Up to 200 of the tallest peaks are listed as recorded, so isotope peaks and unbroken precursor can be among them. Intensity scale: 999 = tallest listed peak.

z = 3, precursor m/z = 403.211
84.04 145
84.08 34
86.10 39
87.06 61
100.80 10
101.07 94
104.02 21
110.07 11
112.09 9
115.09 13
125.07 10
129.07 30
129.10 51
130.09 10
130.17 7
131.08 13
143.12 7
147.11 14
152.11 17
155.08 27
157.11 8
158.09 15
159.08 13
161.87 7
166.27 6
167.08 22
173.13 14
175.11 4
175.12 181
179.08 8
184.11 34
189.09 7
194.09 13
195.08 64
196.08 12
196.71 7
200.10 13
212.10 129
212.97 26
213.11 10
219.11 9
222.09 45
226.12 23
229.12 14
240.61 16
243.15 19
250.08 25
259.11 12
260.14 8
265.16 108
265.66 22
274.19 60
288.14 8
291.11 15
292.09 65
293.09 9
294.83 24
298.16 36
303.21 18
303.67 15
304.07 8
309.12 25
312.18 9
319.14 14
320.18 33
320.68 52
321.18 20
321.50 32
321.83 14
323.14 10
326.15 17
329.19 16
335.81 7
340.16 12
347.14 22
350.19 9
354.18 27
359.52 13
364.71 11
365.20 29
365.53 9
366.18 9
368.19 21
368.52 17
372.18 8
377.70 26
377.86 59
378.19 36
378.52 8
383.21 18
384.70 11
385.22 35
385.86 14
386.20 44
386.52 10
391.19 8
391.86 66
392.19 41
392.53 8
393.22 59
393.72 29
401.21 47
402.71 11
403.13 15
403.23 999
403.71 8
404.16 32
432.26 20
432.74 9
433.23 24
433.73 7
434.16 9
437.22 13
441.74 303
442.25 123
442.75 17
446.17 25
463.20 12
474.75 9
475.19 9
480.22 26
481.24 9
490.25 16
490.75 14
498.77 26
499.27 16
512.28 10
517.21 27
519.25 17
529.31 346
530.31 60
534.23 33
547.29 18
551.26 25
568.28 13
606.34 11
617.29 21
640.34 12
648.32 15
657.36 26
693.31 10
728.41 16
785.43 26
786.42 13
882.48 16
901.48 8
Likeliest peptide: NPNPGAQPERK
Probability correct: 99%
Modified residues: none; Formula: C50H82N18O17; Theoretical neutral mass: 1206.6105 Da; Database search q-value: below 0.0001; From protein: Alpha-2-antiplasmin (SERPINF2, P28800); Order not fixed by the main ion series: none
Interpreted peaks:
529.31  y4
441.74  y8++
84.04  imm. E-H2O
212.10  b2
442.25  y8++ isotope
265.16  y4++
101.07  imm. Q
195.08  b2-NH3
87.06  a1
530.31  y4 isotope
393.22  y7++
320.68  y5-NH3++
129.10  y1-H2O
84.08  imm. K-NH3
184.11  a2
320.18  y5-H2O++
534.23  b6-NH3
129.07  int. GA
365.20  y10+++
393.72  y7++ isotope
155.08  int. PG
354.18  int. PGAQ
498.77  y9++
480.22  b5
657.36  y5
785.43  y7
309.12  b3-NH3
551.26  b6
433.23  y8-NH3++
294.83  y8+++
226.12  int. QP
265.66  y4++ isotope
432.26  y3
321.18  y5-NH3++ isotope
303.21  y2
547.29  y10++
442.75  y8++ 2nd isotope
326.15  b3
152.11  y2++
728.41  y6
882.48  y8
329.19  y5++
499.27  y9++ isotope
490.25  y9-NH3++
490.75  y9-NH3++ isotope
147.11  y1
194.09  b2-H2O
437.22  int. PNPGA
200.10  int. AQ
463.20  b5-NH3
640.34  y5-NH3
340.16  int. NPGA
196.08  b2-NH3 isotope
384.70  y7-NH3++
364.71  y6++
213.11  b2 isotope
130.09  y1-NH3
365.53  y10+++ isotope
366.18  int. PNPG
432.74  y8-H2O++
112.09  imm. R-NH3
433.73  y8-NH3++ isotope

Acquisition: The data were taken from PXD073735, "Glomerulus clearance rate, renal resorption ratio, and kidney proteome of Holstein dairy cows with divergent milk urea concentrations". Sample organism: Bos taurus. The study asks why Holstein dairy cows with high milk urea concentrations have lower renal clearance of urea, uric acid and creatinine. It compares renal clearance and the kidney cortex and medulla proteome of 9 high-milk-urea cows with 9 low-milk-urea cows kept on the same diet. The sample: strain: German Holstein; material: kidney cortex and medulla; medium: total mixed ration, 15% crude protein. The peptides result from digestion with trypsin. Instrument for these spectra: Q Exactive HF.